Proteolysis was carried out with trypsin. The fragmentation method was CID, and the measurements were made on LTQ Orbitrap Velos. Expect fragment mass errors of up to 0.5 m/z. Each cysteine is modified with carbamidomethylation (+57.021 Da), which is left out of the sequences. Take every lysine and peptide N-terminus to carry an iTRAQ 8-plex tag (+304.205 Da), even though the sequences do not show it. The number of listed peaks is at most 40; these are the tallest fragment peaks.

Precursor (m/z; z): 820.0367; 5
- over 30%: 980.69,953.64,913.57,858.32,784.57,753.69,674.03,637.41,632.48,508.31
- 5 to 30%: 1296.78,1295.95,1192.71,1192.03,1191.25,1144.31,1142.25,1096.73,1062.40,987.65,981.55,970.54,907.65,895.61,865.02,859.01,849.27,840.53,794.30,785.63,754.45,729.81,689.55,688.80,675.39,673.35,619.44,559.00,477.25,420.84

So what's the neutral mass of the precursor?
The calculation (m/z − 1.00728) × 5 returns 4095.147 Da.

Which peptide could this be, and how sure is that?
HGLEVIYM(+15.99)IEPIDEYCVQQLKEFEGK, secure, 99%

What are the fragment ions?
b5^2 at 420.84, b6^2 at 477.25, y2 at 508.31, b7^2 at 559.00, y3-H2O at 619.44, b8^2 at 632.48, y3 at 637.41, b10^2 at 753.69, y4 at 784.57, b5 at 840.53, y9^2 or b12^2 at 858.32, y5-H2O at 895.61, y5 at 913.57, b6 at 953.64, b14^2 at 980.69, y11^2 at 987.65, b16^2 at 1142.25, y14^2 at 1191.25

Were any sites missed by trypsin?
1 skipped, after K21.

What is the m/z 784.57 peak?
m/z 784.57 represents y4, namely the last 4 residues (FEGK), charge 1+.